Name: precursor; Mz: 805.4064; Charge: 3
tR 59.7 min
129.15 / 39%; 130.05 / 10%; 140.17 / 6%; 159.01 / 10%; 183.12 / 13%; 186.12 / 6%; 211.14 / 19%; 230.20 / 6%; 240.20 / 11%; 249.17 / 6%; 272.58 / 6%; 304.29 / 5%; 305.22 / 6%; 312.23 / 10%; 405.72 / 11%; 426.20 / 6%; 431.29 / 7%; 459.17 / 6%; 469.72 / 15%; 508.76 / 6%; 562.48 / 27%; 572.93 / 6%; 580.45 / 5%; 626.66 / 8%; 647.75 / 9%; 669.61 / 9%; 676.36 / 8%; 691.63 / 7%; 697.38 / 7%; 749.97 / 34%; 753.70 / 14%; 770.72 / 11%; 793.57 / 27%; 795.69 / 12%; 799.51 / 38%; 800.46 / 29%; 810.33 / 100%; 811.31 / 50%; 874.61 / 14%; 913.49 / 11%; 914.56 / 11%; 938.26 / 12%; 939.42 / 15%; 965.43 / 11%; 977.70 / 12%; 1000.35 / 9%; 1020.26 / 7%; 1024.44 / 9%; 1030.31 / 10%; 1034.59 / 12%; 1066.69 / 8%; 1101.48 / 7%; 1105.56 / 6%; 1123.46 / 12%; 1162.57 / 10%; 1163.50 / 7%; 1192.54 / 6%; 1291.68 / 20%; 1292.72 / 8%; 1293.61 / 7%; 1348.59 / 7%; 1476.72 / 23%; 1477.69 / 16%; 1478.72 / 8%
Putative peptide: GLSLSRFSWGAEGQKPGFGYGGR - highly likely, 90%
Molecular formula: C109H160N32O31
Monoisotopic mass: 2413.1927 Da
Error: +1.9 ppm
Bonds covered: 7 of 22
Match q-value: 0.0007
Order taken from the database: G1-L4, S5-W9, G10-A11, P16-R23
Assignments: 810.33 y8, 811.31 y8 iso1, 799.51 precursor-H2O^3, 562.48 y11^2, 1476.72 b14, 1291.68 b12, 1477.69 b14 iso1, 469.72 y9^2, 938.26 y9, 1034.59 b9, 1123.46 y11, 240.20 b3-H2O, 405.72 y8^2, 1162.57 b11, 159.01 imm. W, 1066.69 y10, 1292.72 b12 iso1, 626.66 y12^2, 1348.59 b13, 1163.50 b11 iso1, 230.20 a3, 572.93 b11-H2O^2, 186.12 b4^2

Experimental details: Organism(s): Mus musculus. Sample details: strain: Swiss; material: brain synaptic membrane fraction; time: postnatal day 15; extract: immunoprecipitation, on-bead tryptic digest. Protease for the digest: trypsin. For these measurements the instrument was Orbitrap Fusion Lumos and fragmentation was done by HCD. The fragment scans are low resolution (about ±0.5 m/z).